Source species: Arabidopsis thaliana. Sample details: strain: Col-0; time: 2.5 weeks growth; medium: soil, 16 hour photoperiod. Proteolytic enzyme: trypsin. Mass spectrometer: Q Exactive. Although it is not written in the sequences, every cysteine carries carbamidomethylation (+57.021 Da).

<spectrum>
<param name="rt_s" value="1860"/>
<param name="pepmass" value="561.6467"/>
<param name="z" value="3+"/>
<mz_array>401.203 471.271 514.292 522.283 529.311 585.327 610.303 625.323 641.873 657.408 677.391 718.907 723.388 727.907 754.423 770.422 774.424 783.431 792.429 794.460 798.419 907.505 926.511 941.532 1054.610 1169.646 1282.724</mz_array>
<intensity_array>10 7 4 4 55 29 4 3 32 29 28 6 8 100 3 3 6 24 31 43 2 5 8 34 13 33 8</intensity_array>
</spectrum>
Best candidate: VETAIDLFHKPSGIR (prob. 0.99)
Modifications: none
Mass error: +1.8 ppm
Share of listed intensity explained: 92%
Backbone bonds with an ion: 10 of 14
Neutral mass: 1681.918 Da
Residues whose order the peaks leave open: P11-R15
Fragment annotation: {"b4": 401.20, "y8(2+)": 471.27, "b5": 514.29, "y5": 529.31, "y10(2+)": 585.33, "y11(2+)": 641.87, "y6": 657.41, "y12(2+)": 677.39, "y13-H2O(2+)": 718.91, "y13(2+)": 727.91, "y14-H2O(2+)": 783.43, "y14(2+)": 792.43, "y7": 794.46, "y8": 941.53, "y9": 1054.61, "y10": 1169.65, "y11": 1282.72}